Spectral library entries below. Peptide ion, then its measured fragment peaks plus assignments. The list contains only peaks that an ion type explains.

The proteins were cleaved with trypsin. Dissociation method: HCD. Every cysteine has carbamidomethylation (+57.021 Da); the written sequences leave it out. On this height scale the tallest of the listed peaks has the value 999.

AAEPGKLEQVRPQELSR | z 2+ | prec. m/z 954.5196
143.082 76 b2
175.119 428 y1
262.152 58 y2
283.177 192 internal-PGK
375.235 250 y3
396.262 58 internal-PGKL
525.308 57 internal-PGKLE
667.375 60 b7
729.390 300 y6
810.447 233 y14-NH3++
818.960 999 y14++
868.469 54 y7-NH3
924.484 82 b9
945.511 197 precursor-H2O++
946.014 411 precursor-NH3++
1112.615 70 y9
1179.649 164 b11
1533.803 155 b14
Match confidence: confident

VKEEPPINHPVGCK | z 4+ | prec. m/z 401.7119
102.055 73 E immonium
110.072 386 H immonium
129.103 999 y1-H2O
130.087 183 y1-NH3
147.113 280 y1
211.144 136 b2-NH3
228.171 93 b2
254.150 128 internal-PVG
307.143 85 y2
325.187 135 internal-PIN
339.203 65 b3-H2O
364.165 314 y3
387.187 78 internal-KEE
462.245 90 internal-PINH
463.234 146 y4
468.245 72 b4-H2O
484.241 91 internal-KEEP
486.257 107 b4
511.266 175 y9++
560.287 762 y5
583.308 85 b5
697.343 84 y6
811.387 184 y7
Match confidence: confident

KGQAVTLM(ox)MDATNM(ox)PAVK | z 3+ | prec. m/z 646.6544
104.053 171 M immonium
129.102 769 y1-H2O
130.086 243 y1-NH3
147.113 660 y1
169.098 136 b2-NH3
246.182 121 y2
268.165 309 internal-PAV
340.709 159 b7-H2O++
414.271 999 y4
484.288 290 b5
567.324 259 b6-H2O
585.337 342 b6
675.349 234 y6
680.411 139 b7-H2O
698.419 746 b7
712.395 157 y7-CH4SO
776.400 206 y7
781.460 143 b8-CH4SO
783.435 178 y8-CH4SO
845.456 229 b8
847.433 255 y8
898.459 171 y9-CH4SO
962.463 195 y9
1029.505 165 y10-CH4SO
1093.511 130 y10
Match confidence: confident

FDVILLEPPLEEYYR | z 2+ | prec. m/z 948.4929
120.081 89 F immonium
136.076 41 Y immonium
175.119 72 y1
185.165 30 internal-VI-CO
199.181 47 internal-IL-CO
213.160 46 internal-VI
215.103 29 internal-DV
215.139 72 internal-LE-CO
225.124 41 internal-LE-H2O
227.176 103 internal-IL
235.108 29 a2
243.134 77 internal-LE
263.103 162 b2
326.244 26 internal-VIL
328.187 76 internal-DVI
334.177 34 a3
354.166 28 internal-LEE-H2O
356.219 16 internal-LLE
362.171 328 b3
372.177 27 internal-LEE
437.240 15 internal-LEPP
441.272 66 internal-DVIL
447.260 94 a4
475.256 165 b4
501.246 36 y3
533.765 27 y8++
560.345 43 a5
566.282 16 internal-PPLEE
588.339 80 b5
630.290 59 y4
969.468 44 y7
1048.511 14 y8-H2O
1049.504 77 y8-NH3
1066.521 999 y8
1177.554 42 y9-H2O
1195.564 230 y9
1308.648 196 y10
1421.734 118 y11
Match confidence: probable
Other possibilities: FDVILIEPPLEEYYR - unlikely

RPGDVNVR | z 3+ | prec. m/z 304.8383
112.087 78 R-NH3 immonium
157.109 73 y1-H2O
158.093 82 y1-NH3
175.119 423 y1
186.124 92 internal-VN-CO
214.119 52 internal-VN
226.167 23 a2
237.135 37 b2-NH3
254.161 204 b2
257.161 39 y2-NH3
270.109 59 internal-PGD
274.188 234 y2
311.183 178 b3
371.205 276 y3-NH3
388.231 472 y3
409.183 89 b4-NH3
426.210 999 b4
487.301 50 y4
497.283 18 a5
525.278 53 b5
Match confidence: confident